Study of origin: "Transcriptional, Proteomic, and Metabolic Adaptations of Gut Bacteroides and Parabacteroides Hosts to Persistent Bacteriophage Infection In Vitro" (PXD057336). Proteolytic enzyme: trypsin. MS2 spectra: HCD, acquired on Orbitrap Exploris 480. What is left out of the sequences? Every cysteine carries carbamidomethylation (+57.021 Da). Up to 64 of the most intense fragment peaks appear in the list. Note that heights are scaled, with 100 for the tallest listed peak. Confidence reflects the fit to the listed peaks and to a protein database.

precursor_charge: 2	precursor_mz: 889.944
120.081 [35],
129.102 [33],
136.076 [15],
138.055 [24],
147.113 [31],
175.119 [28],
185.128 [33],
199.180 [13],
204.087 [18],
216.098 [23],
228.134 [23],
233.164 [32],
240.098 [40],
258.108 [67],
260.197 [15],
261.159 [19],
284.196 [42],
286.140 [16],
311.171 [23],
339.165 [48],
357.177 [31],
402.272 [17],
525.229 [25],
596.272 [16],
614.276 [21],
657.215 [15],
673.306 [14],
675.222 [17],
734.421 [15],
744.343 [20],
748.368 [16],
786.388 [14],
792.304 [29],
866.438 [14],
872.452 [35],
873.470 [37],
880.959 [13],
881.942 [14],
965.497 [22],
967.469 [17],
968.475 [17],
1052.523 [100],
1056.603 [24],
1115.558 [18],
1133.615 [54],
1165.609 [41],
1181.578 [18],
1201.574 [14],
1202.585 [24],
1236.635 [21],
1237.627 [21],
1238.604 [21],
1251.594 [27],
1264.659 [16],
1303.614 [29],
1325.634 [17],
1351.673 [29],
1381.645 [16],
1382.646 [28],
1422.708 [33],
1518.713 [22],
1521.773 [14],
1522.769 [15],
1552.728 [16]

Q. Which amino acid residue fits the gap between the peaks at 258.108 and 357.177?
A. With a residue mass of 99.068, valine (V) matches the gap of 99.069.

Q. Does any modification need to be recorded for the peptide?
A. No, there is none to report.

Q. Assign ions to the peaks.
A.
y1-H2O+ 129.102
immonium Y 136.076
y1+ 147.113
b2-H2O+ 240.098
b2+ 258.108
y2+ 260.197
int(VAD) 286.140
b3-H2O+ 339.165
b3+ 357.177
y4+ 402.272
b5-H2O+ 525.229
b6-H2O+ 596.272
b6+ 614.276
y9+ 965.497
y10+ 1052.523
y11+ 1165.609
y12+ 1236.635
y13+ 1351.673
y14+ 1422.708
y15+ 1521.773
y15+ isotope 1522.769

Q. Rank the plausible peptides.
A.
  EQVADAISYDDAVAALK (prob. 0.99)

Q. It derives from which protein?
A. DUF4251 domain-containing protein (DWX27_19360, A0A415A0K7, Bacteroides intestinalis), residues 48 to 64.

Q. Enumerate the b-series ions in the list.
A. b2, b3 and b6.

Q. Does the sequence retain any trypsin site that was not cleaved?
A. None.

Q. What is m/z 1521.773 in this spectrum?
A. At m/z 1521.773: y15+, corresponding to the last 15 residues (VADAISYDDAVAALK), charge 1+.